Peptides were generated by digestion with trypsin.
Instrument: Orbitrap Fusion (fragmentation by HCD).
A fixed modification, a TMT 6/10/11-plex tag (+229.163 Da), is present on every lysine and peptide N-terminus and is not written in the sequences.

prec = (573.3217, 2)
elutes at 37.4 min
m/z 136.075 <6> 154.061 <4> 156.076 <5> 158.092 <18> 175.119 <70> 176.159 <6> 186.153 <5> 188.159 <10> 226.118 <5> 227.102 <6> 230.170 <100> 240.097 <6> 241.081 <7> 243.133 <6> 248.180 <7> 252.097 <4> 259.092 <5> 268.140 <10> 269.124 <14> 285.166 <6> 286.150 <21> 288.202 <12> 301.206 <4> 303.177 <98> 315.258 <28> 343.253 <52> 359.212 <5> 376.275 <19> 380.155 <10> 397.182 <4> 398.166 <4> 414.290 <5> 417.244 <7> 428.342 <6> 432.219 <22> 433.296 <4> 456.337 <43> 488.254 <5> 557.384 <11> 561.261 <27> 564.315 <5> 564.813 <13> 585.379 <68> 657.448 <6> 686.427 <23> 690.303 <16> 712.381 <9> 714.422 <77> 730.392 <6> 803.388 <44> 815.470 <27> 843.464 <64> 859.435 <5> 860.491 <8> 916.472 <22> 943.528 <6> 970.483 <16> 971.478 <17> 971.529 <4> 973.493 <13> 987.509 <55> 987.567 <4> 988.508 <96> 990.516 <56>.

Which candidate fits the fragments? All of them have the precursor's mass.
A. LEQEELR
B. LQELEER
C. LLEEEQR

Choice C, LLEEEQR.

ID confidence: 0.99
Fragment assignments: 175.119 = y1; 303.177 = y2; 432.219 = y3; 561.261 = y4; 690.303 = y5; 803.388 = y6; 343.253 = b1; 456.337 = b2; 585.379 = b3; 714.422 = b4; 843.464 = b5; 971.529 = b6; 158.092 = y1-NH3; 285.166 = y2-H2O; 286.150 = y2-NH3; 315.258 = a1; 428.342 = a2; 557.384 = a3; 686.427 = a4; 815.470 = a5; 943.528 = a6; 564.315 = precursor-H2O²⁺; 241.081 = internal EE-H2O; 243.133 = internal LE; 259.092 = internal EE; 230.170 = cleaved tag